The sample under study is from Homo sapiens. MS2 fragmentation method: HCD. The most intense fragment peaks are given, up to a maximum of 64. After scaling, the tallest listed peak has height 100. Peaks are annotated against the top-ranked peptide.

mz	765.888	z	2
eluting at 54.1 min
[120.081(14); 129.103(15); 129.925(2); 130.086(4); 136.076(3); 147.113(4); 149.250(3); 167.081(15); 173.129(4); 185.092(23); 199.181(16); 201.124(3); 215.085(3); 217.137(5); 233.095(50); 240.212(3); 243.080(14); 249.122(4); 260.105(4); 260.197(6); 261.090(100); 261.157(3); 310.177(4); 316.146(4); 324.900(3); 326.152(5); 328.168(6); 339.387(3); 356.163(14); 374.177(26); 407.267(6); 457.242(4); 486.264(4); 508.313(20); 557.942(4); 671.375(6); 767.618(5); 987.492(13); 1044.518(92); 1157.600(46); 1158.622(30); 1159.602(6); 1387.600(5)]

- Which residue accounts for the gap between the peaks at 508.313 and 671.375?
  Gap: 163.062 | Match: tyrosine (Y) | Residue mass: 163.063

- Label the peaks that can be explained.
  147.113: y1, 260.197: y2, 407.267: y3, 508.313: y4, 671.375: y5, 987.492: y9, 1044.518: y10, 1157.600: y11, 261.090: b2, 374.177: b3, 129.103: y1-H2O, 130.086: y1-NH3, 243.080: b2-H2O, 356.163: b3-H2O, 233.095: a2, 249.122: TF internal, 260.105: GMA internal, 120.081: F immonium, 136.076: Y immonium

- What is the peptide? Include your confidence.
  {"EMIIGGGMAYTFLK": "99%"}

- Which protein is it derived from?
  Phosphoglycerate kinase 2 (PGK2, P07205), residues 233 to 246.

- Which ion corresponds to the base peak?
  The ion b2 accounts for m/z 261.090: the first 2 residues (EM), charge 1+.

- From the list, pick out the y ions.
  y1, y2, y3, y4, y5, y9, y10 and y11.

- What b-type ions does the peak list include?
  b2 and b3.